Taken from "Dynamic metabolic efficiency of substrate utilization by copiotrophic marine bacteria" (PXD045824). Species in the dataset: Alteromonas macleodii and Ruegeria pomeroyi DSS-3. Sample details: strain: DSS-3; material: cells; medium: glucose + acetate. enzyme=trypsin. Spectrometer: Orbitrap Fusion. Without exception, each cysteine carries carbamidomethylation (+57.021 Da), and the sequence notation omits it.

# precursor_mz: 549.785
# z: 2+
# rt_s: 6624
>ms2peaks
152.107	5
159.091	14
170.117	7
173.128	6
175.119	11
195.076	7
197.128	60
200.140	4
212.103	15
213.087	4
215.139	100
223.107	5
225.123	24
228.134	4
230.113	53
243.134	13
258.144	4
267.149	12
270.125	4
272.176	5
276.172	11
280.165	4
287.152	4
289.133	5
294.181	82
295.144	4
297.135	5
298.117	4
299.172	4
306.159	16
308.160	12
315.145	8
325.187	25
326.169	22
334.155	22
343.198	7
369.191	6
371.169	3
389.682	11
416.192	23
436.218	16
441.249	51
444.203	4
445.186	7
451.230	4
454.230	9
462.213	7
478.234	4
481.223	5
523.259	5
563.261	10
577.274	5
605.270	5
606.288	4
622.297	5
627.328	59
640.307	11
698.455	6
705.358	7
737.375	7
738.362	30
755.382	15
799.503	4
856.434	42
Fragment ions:
- y(2), 294.18
- y(3), 441.25
- y(4), 627.33
- y(5), 755.38
- y(6), 856.43
- b(2), 243.13
- y(2)-H2O, 276.17
- y(5)-NH3, 738.36
- b(2)-H2O, 225.12
- b(3)-H2O, 326.17
- b(4)-H2O, 454.23
- b(5)-H2O, 640.31
- a(2), 215.14
- int. TQ-H2O, 212.10
- int. TQ, 230.11
- int. FF-CO, 267.15
- int. QW-CO, 287.15
- int. FF, 295.14
- int. WF-CO, 306.16
- int. QW, 315.15
- int. LTQ-H2O, 325.19
- int. WF, 334.16
- int. LTQ, 343.20
- int. TQW, 416.19
- int. QWF, 462.21
- int. WFF, 481.22
- int. TQWF, 563.26
- imm W, 159.09
Candidate: ELTQWFFK - very strong
Intensity explained: 72%
Cleavages seen: 5 of 7
Order not shown by the fragments: E1-L2, F7-K8